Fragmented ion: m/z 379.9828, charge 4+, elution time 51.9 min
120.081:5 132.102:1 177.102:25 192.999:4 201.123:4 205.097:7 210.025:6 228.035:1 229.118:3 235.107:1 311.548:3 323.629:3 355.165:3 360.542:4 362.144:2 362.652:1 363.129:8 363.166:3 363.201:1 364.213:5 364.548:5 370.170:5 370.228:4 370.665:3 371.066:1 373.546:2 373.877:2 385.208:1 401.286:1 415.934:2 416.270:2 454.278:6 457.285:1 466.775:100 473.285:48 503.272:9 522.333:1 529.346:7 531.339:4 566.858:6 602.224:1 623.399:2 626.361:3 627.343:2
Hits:
* VGDIAEVKAIKKVF - 0.90
Mods: none | Chemical formula: C71H121N17O19 | Share of listed intensity explained: 26% | Bonds covered: 6 of 13 | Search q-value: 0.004 | From protein: 3-oxoacyl-[acyl-carrier-protein] synthase (CHLRE_11g467723v5, A0A2K3D7U3) | Protein positions: 350-363 | Protein's organism: Chlamydomonas reinhardtii | Observed mass: 1515.902 Da
Matched peaks:
120.081 5 immonium F
132.102 1 none
177.102 25 none
192.999 4 none
201.123 4 none
205.097 7 none
210.025 6 none
228.035 1 none
229.118 3 none
235.107 1 none
311.548 3 y8 3+
323.629 3 none
355.165 3 none
360.542 4 none
362.144 2 none
362.652 1 none
363.129 8 none
363.166 3 none
363.201 1 none
364.213 5 none
364.548 5 none
370.170 5 none
370.228 4 none
370.665 3 none
371.066 1 none
373.546 2 none
373.877 2 none
385.208 1 b4
401.286 1 none
415.934 2 y11 3+
416.270 2 y11 3+ M+1
454.278 6 y12 3+
457.285 1 none
466.775 100 none
473.285 48 y13 3+
503.272 9 none
522.333 1 y9-H2O 2+
529.346 7 none
531.339 4 y9 2+
566.858 6 y10 2+
602.224 1 none
623.399 2 y11 2+
626.361 3 none
627.343 2 none

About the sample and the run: The sample originates from Chlamydomonas reinhardtii. The sample: run type: fraction series; strain: UTEX 90; material: whole-cell native extract; treatment: DSSO crosslinking (0.5 mM, 1 hour); extract: size exclusion chromatography fraction of native extract; fraction: SEC fraction 14. Cleavage enzyme: chymotrypsin. Fragmentation: CID; instrument: Orbitrap Fusion Lumos.